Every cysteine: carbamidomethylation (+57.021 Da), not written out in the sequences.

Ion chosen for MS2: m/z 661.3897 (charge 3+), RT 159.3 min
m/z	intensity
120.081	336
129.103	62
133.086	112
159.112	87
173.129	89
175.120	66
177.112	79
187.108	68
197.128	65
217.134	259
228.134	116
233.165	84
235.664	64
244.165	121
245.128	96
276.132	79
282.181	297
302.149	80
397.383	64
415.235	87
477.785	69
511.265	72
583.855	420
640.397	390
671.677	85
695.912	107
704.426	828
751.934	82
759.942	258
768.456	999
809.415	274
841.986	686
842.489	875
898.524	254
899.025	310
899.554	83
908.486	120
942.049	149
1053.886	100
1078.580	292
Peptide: VSLFQQILVVQALRPDR (99%)
Modifications: none
Calculated mass: 1981.1473 Da
Intensity explained: 71%
Protein match: Cytoplasmic dynein 2 heavy chain 1 (DYNC2H1, Q8NCM8)
Protein's organism: Homo sapiens
Measured neutral mass: 1981.147 Da
Order not fixed by the main ion series: L8-D16
Fragment annotation:
- 175.120: y1
- 583.855: y10^2
- 640.397: y11^2
- 704.426: y12^2
- 768.456: y13^2
- 841.986: y14^2
- 898.524: y15^2
- 942.049: y16^2
- 187.108: b2
- 695.912: y12-17^2
- 759.942: y13-17^2
- 282.181: b3-18
- 159.112: a2
- 228.134: int. VQ
- 120.081: immonium F
- 842.489: y14^2 13C
- 899.025: y15^2 13C

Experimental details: Organism: Homo sapiens. Sample conditions: run type: fraction series; strain: HEK293; material: cells; dose: 250 µg peptide; fraction: 06. Enzyme: trypsin. The fragmentation method was HCD.